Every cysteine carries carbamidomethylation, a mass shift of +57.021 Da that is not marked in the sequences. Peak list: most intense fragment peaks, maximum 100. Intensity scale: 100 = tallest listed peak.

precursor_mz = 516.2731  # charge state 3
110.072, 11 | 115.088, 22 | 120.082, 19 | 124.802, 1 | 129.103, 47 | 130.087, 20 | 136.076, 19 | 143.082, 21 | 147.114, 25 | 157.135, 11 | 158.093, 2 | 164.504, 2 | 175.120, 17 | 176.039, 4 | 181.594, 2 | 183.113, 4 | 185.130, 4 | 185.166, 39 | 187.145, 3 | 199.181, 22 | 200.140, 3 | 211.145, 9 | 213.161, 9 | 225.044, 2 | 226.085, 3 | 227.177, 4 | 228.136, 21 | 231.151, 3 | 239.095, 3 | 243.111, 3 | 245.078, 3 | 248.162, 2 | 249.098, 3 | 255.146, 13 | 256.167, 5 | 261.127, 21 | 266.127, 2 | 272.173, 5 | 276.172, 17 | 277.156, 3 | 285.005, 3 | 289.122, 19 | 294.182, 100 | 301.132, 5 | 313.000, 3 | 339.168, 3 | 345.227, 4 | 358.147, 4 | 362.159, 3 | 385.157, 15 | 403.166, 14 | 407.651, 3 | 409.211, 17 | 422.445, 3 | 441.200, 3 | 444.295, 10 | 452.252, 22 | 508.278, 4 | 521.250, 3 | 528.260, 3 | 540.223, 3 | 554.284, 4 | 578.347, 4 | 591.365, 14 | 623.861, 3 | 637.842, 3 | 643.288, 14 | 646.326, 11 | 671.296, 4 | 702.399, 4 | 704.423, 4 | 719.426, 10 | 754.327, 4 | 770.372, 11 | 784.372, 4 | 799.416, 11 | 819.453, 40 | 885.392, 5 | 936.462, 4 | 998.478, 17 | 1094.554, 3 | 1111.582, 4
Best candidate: AALLNQHYQVN[Deamidated]FK, 0.99
Modifications: deamidation on N11; Molecular formula: C71H107N19O20; Organism: Homo sapiens; Observed mass: 1545.797 Da
Fragment matches: 294.182 (y2); 129.103 (y1-H2O); 147.114 (y1); 115.088 (a2); 143.082 (b2); 130.087 (y1-NH3); 120.082 (imm. F); 136.076 (imm. Y); 409.211 (y3); 276.172 (y2-H2O); 110.072 (imm. H); 646.326 (y10++); 256.167 (b3); 936.462 (y7); 508.278 (y4); 528.260 (int HYQV); 277.156 (y2-NH3)

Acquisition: Sample source (organism): Homo sapiens. The digesting enzyme was trypsin. The fragments were produced by HCD.